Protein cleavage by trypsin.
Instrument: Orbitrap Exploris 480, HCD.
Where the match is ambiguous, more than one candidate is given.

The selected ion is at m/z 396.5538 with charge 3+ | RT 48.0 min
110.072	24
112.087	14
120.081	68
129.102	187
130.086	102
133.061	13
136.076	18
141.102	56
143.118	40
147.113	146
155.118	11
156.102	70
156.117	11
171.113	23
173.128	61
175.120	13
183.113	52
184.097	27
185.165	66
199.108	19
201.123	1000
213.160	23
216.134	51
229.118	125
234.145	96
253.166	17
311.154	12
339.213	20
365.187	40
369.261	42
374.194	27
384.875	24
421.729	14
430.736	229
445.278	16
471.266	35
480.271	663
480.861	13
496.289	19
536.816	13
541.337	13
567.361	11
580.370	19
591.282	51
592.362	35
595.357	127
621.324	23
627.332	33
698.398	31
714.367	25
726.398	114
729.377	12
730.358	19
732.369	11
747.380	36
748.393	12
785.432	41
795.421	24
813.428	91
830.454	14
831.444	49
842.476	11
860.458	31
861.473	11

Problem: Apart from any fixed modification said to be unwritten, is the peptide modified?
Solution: The answer is no.

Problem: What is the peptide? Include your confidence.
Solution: DIVLRPEMSK
Assignment confidence: high, 99%

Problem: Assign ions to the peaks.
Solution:
mz,ion
147.113,y1
234.145,y2
365.187,y3
591.282,y5
747.380,y6
374.194,y6^2+
860.458,y7
430.736,y7^2+
480.271,y8^2+
536.816,y9^2+
229.118,b2
129.102,y1-H2O
130.086,y1-NH3
216.134,y2-H2O
729.377,y6-H2O
730.358,y6-NH3
421.729,y7-H2O^2+
471.266,y8-H2O^2+
201.123,a2
185.165,internal-IV-CO
213.160,internal-IV
369.261,internal-VLR
496.289,internal-LRPE
112.087,imm(R-NH3)

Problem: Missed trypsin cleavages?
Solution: No site was missed.